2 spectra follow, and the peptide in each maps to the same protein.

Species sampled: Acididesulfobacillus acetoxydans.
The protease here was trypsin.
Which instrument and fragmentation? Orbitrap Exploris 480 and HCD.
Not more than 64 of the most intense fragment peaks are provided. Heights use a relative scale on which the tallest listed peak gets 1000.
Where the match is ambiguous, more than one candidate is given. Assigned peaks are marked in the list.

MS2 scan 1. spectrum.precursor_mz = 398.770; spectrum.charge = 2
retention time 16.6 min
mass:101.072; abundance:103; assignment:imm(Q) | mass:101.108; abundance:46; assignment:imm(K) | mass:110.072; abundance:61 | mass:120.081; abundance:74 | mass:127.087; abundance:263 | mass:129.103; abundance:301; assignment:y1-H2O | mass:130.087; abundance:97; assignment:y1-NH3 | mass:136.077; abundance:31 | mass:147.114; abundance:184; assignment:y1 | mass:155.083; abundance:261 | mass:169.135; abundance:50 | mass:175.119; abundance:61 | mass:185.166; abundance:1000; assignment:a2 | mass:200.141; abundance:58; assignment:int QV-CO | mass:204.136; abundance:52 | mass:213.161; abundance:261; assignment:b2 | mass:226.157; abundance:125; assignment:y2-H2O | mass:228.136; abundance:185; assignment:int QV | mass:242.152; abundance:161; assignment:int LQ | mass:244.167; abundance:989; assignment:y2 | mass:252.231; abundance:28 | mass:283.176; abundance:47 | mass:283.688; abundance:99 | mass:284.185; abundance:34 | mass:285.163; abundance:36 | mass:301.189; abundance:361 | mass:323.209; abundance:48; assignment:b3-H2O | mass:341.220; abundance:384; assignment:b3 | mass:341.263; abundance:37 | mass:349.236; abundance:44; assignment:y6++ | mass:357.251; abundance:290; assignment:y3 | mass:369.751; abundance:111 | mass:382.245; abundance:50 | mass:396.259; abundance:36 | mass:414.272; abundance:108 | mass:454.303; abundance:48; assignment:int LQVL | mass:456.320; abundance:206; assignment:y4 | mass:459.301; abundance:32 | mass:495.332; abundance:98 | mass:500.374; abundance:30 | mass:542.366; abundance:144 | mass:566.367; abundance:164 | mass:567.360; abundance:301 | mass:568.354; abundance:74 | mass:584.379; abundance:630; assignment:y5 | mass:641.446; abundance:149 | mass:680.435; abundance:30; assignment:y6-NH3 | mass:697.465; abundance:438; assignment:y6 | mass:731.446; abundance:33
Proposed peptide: VLQVLPK
ID confidence: 99%

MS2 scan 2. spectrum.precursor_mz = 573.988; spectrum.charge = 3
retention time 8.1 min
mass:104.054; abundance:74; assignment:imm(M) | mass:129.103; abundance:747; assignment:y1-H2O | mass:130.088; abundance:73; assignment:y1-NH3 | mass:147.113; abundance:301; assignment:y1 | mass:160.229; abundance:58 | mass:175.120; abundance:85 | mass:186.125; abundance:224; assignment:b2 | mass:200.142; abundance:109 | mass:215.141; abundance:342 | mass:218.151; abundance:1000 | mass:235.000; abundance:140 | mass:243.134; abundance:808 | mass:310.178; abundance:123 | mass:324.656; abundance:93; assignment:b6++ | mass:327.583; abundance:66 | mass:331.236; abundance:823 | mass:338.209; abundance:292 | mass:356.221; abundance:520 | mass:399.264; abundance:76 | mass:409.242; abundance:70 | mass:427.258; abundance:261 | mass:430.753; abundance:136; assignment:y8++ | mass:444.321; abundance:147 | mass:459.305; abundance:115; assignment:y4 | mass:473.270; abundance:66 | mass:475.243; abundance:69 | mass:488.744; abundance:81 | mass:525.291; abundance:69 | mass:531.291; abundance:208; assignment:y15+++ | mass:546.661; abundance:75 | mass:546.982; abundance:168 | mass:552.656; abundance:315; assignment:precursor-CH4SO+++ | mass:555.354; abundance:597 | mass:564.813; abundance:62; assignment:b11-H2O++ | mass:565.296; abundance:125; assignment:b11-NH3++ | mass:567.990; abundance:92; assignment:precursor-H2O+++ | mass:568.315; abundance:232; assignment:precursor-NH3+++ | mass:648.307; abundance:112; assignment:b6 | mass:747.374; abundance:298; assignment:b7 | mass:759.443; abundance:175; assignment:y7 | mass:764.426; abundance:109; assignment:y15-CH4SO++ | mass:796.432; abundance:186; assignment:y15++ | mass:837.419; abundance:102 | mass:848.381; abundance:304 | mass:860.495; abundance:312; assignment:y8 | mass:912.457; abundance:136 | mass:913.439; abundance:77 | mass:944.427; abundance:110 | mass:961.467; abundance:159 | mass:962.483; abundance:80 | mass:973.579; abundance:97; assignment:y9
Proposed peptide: KGDTVM[+15.9949]VITGKDVGRK
ID confidence: 99%

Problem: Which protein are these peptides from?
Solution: Large ribosomal subunit protein uL24 (rplX, A0A8S0WEI2).

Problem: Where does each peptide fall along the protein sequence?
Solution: KGDTVMVITGKDVGRK (12-27), VLQVLPK (30-36).

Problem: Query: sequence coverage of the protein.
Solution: Out of 111 residues, 23; that is 21%.